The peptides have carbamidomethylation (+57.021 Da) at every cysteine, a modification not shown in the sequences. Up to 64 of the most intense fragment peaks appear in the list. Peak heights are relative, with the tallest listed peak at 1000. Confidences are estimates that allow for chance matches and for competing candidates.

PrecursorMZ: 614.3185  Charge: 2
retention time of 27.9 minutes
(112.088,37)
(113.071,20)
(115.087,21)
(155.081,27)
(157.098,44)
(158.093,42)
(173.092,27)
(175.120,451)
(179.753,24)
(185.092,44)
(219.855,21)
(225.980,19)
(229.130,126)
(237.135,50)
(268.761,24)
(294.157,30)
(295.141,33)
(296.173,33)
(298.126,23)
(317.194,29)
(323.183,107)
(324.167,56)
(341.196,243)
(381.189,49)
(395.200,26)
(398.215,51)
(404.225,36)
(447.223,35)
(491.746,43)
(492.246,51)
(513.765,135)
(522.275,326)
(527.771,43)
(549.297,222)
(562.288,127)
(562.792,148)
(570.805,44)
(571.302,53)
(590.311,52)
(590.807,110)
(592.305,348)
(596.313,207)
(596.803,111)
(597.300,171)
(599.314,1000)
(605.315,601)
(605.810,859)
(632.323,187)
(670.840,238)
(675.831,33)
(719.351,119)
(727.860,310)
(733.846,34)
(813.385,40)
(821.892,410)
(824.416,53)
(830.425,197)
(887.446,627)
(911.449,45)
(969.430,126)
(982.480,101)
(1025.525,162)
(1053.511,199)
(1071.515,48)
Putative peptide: SPRGPTPMSAAR
Confidence: 0.99
PTMs: none
Elemental formula: C50H86N18O16S
Bond coverage: 9 of 11
Protein match: Photoreceptor-specific nuclear receptor (NR2E3, Q9Y5X4)
Assigned peaks: y1 at 175.12; y3 at 317.19; y4 at 404.23; y6 at 632.32; y8 at 830.43; y9 at 887.45; y10++ at 522.28; y11++ at 570.81; b2 at 185.09; b3 at 341.20; b4 at 398.22; b6 at 596.31; b8 at 824.42; b9 at 911.45; b10 at 982.48; b10++ at 491.75; b11 at 1053.51; y1-NH3 at 158.09; y2-NH3 at 229.13; y8-NH3 at 813.39; y10-H2O at 1025.53; y10-NH3++ at 513.77; y11-NH3++ at 562.29; b3-H2O at 323.18; b3-NH3 at 324.17; b4-NH3 at 381.19; b9-H2O++ at 447.22; a2 at 157.10; parent-H2O++ at 605.32; parent-NH3++ at 605.81; internal GP at 155.08; Imm-R-NH3 at 112.09; b10++ iso1 at 492.25; y11-NH3++ iso1 at 562.79; y11++ iso1 at 571.30

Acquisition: Source organism: Homo sapiens. The digest was prepared with trypsin. Fragmentation was carried out by HCD.